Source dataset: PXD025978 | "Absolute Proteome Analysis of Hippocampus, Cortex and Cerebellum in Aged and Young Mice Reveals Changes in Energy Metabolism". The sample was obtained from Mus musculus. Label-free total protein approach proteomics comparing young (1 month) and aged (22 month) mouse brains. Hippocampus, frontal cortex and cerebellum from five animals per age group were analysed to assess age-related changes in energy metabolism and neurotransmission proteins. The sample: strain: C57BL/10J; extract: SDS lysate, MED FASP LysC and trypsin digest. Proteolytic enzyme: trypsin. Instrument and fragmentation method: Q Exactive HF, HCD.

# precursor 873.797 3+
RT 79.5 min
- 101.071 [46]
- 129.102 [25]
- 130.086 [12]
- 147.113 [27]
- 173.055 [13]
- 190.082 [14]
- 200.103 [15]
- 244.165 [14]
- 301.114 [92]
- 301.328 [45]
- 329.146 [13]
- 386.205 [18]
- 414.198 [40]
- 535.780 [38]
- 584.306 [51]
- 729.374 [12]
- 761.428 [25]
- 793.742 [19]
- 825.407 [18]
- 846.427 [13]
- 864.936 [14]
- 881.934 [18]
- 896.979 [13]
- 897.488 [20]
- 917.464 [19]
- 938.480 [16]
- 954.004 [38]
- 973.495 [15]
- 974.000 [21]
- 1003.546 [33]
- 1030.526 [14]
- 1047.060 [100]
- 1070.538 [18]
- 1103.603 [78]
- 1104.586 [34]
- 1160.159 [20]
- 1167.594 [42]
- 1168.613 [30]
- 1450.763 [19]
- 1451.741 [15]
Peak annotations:
- y1+ +K, 147.113
- y14++, 761.428
- y17++ +GVD, 896.979
- y18++ +N, 954.004
- y19++ +V, 1003.546
- y20++ +S, 1047.060
- y21++ +L, 1103.603
- b2+ +GD, 173.055
- b3+ +Q, 301.114
- b4+ +I, 414.198
- y1-H2O+, 129.102
- y1-NH3+, 130.086
- a4+, 386.205
- internal QA, 200.103
- internal EQA, 329.146
- immonium Q, 101.071
- y17++ isotope, 897.488
Candidates: {"GDQILSVNGVDLRNASHEQAAIALK": "90%"}
Formula: C111H187N35O38
Backbone bonds with an ion: 9 of 24
From protein: Disks large homolog 4 (Dlg4, Q62108)
Position in protein: 356-380
Measured neutral mass: 2618.369 Da
Order taken from the database: G1-D2, G9-D11, L12-L24